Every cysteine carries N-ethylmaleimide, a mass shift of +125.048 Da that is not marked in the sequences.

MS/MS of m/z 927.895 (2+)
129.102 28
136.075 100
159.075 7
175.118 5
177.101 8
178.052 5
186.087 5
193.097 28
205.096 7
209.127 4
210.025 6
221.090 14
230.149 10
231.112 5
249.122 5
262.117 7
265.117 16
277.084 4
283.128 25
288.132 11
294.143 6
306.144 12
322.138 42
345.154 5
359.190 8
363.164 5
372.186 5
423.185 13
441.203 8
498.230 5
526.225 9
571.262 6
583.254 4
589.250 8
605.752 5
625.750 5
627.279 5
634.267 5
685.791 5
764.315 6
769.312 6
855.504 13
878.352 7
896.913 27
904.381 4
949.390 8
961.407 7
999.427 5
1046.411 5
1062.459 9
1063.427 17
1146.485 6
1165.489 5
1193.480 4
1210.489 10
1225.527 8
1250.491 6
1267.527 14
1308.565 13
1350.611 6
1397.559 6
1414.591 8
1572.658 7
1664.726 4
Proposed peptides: {"TKEEM(ox)ENANFGFTGYT": "98%"}
Elemental formula: C80H115N19O30S
Theoretical neutral mass: 1853.7778 Da
Neutral mass: 1853.775 Da
Order not shown by the fragments: T1-K2, E4-E6, T13-G14, Y15-T16
What each peak is: 283.128 is y2, 441.203 is y4, 230.149 is b2, 359.190 is b3, 764.315 is b6, 878.352 is b7, 949.390 is b8, 1063.427 is b9, 1210.489 is b10, 605.752 is b10^2, 1267.527 is b11, 634.267 is b11^2, 1414.591 is b12, 1572.658 is b14, 265.117 is y2-18, 322.138 is y3-18, 423.185 is y4-18, 627.279 is y6-18, 1046.411 is b9-17, 1193.480 is b10-17, 1250.491 is b11-17, 625.750 is b11-17^2, 1397.559 is b12-17, 159.075 is internal TG, 177.101 is internal FG-28, 186.087 is internal NA, 193.097 is internal GY-28, 205.096 is internal FG, 221.090 is internal GY, 231.112 is internal FT-18, 249.122 is internal FT, 262.117 is internal NF, 277.084 is internal EM(ox), 288.132 is internal GFT-18, 306.144 is internal GFT, 363.164 is internal GFTG, 136.075 is Imm-Y

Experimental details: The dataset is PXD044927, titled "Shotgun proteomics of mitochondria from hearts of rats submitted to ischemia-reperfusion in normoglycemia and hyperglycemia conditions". The sample was sourced from Rattus norvegicus. Experimental condition: material: cardiac mitochondria; treatment: ex vivo ischemia-reperfusion; medium: hyperglycemic Krebs-Henseleit buffer. Peptides were generated by digestion with trypsin. Acquisition was done on Q Exactive HF.